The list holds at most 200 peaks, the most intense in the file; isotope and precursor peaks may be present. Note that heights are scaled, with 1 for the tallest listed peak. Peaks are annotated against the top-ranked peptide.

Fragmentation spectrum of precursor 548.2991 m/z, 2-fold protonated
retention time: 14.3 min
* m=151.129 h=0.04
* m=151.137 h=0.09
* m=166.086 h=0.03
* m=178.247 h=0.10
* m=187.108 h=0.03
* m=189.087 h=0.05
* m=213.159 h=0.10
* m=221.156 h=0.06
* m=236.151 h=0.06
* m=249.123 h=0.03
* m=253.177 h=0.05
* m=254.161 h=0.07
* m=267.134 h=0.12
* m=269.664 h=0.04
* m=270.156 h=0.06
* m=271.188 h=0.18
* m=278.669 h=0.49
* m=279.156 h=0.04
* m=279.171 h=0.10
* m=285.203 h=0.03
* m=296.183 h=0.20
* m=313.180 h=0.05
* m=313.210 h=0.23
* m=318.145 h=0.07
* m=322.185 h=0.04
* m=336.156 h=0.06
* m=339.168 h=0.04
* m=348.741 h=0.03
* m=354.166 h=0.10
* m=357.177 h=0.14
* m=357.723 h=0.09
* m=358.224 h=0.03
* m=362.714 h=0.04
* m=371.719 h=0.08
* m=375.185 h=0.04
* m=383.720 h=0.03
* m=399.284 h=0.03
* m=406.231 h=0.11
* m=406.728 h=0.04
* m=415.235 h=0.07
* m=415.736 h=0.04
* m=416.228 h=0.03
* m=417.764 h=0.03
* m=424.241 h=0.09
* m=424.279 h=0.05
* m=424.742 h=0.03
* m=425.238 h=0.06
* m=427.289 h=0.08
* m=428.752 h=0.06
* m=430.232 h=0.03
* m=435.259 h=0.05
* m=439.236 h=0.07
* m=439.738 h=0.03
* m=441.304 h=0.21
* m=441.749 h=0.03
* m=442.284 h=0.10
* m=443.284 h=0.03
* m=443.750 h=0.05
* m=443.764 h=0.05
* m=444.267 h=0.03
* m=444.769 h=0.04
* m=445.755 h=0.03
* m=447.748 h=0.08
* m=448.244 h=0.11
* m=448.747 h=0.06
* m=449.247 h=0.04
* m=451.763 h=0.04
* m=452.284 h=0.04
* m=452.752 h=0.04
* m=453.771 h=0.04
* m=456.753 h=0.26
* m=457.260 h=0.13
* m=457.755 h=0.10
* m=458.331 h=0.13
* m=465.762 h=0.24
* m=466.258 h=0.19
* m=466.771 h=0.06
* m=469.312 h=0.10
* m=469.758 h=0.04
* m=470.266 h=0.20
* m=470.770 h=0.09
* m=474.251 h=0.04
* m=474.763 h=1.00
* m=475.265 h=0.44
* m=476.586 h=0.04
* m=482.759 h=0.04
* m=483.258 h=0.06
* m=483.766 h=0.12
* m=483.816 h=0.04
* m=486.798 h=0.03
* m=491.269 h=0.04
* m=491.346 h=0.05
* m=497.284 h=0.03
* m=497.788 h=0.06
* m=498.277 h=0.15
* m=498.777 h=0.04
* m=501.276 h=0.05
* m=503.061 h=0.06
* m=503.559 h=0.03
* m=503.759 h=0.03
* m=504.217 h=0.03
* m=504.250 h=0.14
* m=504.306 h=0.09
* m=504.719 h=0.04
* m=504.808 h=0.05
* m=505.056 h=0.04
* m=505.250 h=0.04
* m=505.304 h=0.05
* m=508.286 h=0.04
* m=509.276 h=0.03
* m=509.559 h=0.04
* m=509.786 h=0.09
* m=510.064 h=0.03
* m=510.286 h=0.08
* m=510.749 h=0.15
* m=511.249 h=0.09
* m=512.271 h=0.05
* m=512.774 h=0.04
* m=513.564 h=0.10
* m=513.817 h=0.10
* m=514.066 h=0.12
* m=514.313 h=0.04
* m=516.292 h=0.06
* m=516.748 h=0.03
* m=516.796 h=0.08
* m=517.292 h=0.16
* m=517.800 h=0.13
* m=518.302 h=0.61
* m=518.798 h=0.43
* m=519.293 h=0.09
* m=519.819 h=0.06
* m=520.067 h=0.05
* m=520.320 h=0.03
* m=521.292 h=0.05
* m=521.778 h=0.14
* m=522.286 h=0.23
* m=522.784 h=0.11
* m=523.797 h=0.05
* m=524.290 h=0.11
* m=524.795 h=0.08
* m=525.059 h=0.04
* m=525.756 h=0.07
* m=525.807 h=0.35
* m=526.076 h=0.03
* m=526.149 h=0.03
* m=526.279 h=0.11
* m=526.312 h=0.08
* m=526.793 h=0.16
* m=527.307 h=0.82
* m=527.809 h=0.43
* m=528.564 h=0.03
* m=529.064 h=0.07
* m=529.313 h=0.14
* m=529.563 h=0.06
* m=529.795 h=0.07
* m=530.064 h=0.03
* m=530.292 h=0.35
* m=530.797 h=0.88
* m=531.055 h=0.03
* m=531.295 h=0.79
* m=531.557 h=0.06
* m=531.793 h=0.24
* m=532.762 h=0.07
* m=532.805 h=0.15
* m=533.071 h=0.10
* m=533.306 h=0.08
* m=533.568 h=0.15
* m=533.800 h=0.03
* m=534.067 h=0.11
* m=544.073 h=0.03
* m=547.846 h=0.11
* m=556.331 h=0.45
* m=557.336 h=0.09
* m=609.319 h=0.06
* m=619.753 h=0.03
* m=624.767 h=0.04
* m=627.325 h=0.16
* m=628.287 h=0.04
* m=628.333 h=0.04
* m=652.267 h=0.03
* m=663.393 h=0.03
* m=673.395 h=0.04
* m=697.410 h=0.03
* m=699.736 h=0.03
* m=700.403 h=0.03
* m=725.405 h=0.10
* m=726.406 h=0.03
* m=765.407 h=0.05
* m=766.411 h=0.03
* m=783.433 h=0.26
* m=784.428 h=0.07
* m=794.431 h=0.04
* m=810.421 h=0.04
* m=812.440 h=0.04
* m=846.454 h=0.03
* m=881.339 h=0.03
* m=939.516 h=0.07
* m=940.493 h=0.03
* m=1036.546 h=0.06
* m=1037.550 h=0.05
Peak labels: 166.086 [y1 +F], 267.134 [y2 +T], 354.166 [y3 +S], 313.210 [b2 +RR], 441.304 [b3 +K], 556.331 [b4 +D], 278.669 [b4(2+)], 322.185 [b5(2+) +S], 371.719 [b6(2+) +V], 415.235 [b7(2+) +S], 465.762 [b8(2+) +T], 249.123 [y2-18], 336.156 [y3-18], 296.183 [b2-17], 424.279 [b3-17], 269.664 [b4-18(2+)], 270.156 [b4-17(2+)], 313.180 [b5-18(2+)], 725.405 [b6-17], 362.714 [b6-18(2+)], 812.440 [b7-17], 406.231 [b7-18(2+)], 456.753 [b8-18(2+)], 375.185 [internal SVST], 430.232 [internal KDSV], 279.171 [b4(2+)+i], 415.736 [b7(2+)+i], 557.336 [b4+i], 726.406 [b6-17+i]
Possible peptides:
1. RRKDSVSTF [99%]
Elemental formula: C46H78N16O15; Protein: GATOR2 complex protein WDR24 (WDR24, Q96S15); Position in protein: 151-159; Protein's organism: Homo sapiens

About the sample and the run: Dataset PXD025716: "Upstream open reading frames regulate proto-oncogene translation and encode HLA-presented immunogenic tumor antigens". The sample was obtained from Homo sapiens. Experimental condition: material: CD34-enriched hematopoietic progenitor cells from mobilized blood; clinical group: benign (no hematological malignancy); extract: HLA class I peptides (W6/32 immunoaffinity); method: nano-LC-MS/MS, Orbitrap Fusion Lumos, CID, positive. No protease step here; the peptides were measured undigested. Fragmentation = CID.